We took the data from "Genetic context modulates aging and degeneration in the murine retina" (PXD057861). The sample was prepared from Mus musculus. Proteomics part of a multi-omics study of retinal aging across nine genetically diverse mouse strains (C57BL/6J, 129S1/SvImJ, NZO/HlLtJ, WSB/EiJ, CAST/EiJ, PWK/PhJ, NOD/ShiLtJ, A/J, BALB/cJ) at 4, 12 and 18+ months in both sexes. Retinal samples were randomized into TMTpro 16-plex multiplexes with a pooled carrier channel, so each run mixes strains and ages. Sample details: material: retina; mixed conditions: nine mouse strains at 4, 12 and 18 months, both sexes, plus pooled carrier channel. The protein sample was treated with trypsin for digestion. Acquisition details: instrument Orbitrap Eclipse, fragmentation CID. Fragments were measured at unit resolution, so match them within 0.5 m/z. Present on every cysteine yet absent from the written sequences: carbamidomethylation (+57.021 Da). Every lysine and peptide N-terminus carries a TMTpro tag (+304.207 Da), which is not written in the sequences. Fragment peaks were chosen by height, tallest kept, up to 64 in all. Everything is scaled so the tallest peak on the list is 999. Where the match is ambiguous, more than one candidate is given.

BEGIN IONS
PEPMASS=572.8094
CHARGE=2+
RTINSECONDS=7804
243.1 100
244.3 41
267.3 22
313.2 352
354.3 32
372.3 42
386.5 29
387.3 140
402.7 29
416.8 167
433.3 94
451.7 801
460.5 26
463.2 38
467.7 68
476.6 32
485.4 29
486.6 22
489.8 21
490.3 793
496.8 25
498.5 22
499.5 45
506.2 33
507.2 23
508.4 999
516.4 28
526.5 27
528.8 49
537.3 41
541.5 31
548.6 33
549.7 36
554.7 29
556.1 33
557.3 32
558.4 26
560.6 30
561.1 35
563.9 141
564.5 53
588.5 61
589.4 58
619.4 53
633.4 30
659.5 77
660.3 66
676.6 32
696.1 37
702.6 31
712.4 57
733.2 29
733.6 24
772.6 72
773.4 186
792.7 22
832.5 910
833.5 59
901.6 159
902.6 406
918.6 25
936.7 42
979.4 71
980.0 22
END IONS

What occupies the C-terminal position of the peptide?
It is phenylalanine (F).

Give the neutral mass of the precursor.
The value is 1143.604 Da, the product of (m/z − 1.00728) and 2.

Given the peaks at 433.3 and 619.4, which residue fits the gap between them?
Delta = 186.1; match: tryptophan (W) (residue mass 186.1).

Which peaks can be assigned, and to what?
313.2,y(2)
712.4,y(6)
433.3,b(1)
619.4,b(2)
832.5,b(5)
659.5,b(3)-NH3
563.9,precursor-H2O(2+)
833.5,b(5) isotope

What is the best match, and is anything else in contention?
QWGGVFF
Match confidence: 0.98

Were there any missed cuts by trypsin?
Missed sites: 0.